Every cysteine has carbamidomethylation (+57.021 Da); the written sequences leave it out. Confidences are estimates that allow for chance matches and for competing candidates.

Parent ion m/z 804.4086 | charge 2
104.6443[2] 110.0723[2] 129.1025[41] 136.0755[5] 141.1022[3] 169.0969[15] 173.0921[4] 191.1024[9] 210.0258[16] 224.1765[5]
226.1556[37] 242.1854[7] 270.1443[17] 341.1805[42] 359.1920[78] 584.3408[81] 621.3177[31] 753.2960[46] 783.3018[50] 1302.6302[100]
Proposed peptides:
- KITYDM[+15.9949]QQPKPATA: fairly high, 90%
Backbone bonds with an ion: 5 of 13; Protein match: Mitochondrial pyruvate carrier (CHLRE_10g433400v5, A0A2K3DA07); Location: 93-106; Organism: Chlamydomonas reinhardtii; Precursor neutral mass: 1606.803 Da; Order not fixed by the main ion series: K1-I2, T3-D5, M6-Q8, P9-K10, P11-A12, T13-A14
Ion assignments:
136.0755,immonium Y
141.1022,int PA-CO
169.0969,int PA
173.0921,y_2-H2O
191.1024,y_2
224.1765,b_2-H2O
226.1556,int PK
242.1854,b_2
270.1443,int PAT
341.1805,y_4-H2O
359.1920,y_4
584.3408,y_6
621.3177,b_5
1302.6302,y_12-CH4SO

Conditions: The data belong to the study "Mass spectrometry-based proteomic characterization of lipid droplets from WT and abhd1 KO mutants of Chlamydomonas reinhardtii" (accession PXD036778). organism=Chlamydomonas reinhardtii. The sample: material: isolated lipid droplets; treatment: nitrogen starvation; genotype: wild type. The digestion used trypsin. Recorded on Q Exactive HF.